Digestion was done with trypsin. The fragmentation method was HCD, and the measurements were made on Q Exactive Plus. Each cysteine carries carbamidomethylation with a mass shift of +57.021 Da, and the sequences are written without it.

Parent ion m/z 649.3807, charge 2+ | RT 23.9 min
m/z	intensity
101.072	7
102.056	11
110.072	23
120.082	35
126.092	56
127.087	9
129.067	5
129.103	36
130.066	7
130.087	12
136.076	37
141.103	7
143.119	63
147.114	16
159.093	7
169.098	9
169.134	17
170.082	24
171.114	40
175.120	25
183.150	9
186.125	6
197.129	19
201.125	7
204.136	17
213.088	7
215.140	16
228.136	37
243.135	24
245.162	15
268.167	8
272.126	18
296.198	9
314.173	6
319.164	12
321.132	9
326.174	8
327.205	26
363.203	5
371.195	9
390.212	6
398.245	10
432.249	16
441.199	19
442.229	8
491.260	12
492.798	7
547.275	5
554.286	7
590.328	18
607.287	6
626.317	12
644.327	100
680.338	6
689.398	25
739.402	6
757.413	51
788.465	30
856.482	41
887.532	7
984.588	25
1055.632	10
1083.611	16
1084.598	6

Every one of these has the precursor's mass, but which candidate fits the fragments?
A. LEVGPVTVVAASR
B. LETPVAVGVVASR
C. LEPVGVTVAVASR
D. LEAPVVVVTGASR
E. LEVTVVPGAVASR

D fits best.

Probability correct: 0.99
Peak assignments:
- imm(E), 102.056
- y1, 175.120
- a2, 215.140
- b2, 243.135
- b3, 314.173
- y4, 390.212
- y5, 491.260
- y10 2+, 492.798
- y6, 590.328
- y7, 689.398
- y8, 788.465
- y9, 887.532
- y10, 984.588
- y11, 1055.632